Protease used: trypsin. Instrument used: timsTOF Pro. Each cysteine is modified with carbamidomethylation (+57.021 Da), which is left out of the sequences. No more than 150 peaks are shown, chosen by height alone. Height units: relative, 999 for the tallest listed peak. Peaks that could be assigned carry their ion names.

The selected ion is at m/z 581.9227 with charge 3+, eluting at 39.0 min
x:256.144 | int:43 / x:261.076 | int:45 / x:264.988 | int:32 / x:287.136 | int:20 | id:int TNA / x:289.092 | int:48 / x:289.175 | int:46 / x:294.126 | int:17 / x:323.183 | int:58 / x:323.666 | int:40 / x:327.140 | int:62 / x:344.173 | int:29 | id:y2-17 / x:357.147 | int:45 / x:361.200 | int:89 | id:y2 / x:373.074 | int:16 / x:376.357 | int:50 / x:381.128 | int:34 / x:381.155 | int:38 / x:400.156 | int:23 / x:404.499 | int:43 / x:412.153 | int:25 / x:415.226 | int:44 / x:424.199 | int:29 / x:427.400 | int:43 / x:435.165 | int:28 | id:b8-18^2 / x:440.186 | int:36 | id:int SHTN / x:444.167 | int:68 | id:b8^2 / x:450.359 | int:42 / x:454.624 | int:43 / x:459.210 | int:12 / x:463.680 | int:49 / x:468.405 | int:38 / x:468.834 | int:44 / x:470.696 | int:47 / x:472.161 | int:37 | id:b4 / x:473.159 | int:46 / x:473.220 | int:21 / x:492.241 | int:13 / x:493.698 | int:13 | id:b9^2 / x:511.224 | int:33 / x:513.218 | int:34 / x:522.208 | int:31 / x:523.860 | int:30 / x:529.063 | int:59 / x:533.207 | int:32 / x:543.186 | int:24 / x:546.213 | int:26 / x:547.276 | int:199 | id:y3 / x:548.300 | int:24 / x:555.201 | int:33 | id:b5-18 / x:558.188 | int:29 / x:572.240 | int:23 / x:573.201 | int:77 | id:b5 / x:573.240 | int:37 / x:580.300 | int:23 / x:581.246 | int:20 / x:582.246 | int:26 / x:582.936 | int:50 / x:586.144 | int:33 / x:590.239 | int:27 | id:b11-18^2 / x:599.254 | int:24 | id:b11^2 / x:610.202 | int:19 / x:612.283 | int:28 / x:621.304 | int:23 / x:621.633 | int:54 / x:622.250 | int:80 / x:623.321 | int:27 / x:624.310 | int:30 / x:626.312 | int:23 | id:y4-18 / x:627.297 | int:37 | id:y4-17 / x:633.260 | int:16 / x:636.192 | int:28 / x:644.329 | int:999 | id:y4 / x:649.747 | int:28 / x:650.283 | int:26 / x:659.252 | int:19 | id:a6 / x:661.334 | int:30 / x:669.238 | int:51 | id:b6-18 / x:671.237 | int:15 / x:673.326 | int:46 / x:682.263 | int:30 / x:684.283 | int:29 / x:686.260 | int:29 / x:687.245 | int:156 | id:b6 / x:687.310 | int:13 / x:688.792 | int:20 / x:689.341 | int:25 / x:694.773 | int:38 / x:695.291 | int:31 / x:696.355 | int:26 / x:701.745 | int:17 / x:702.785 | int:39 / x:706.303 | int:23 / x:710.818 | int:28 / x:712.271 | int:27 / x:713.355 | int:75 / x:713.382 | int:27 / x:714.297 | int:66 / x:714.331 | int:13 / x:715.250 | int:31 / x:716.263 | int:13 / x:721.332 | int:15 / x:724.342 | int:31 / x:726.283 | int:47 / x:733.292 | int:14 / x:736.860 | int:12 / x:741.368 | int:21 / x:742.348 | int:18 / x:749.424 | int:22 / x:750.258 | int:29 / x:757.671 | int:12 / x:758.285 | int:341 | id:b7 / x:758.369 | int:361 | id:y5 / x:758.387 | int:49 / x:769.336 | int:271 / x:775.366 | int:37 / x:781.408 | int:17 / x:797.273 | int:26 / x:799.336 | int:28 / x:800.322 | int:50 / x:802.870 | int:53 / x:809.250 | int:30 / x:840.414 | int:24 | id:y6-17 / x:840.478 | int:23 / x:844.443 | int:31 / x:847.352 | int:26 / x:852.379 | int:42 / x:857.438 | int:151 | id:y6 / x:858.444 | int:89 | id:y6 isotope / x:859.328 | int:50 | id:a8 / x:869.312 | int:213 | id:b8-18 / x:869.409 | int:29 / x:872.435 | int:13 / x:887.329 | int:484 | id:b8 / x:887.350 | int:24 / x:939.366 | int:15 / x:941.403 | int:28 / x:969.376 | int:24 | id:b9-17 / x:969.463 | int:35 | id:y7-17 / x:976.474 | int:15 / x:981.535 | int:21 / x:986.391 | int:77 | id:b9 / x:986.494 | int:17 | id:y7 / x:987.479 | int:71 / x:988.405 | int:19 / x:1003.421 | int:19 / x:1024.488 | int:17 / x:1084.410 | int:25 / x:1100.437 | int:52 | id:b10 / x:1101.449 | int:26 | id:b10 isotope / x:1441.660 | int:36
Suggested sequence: SCSHTNAEVNPWWR
Confidence: very strong
Chemical formula: C75H106N24O23S
Mass error: -6.9 ppm
Cleavages seen: 9 of 13
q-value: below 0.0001
Observed mass: 1742.746 Da
Residues the ladder does not order: S1-H4, W13-R14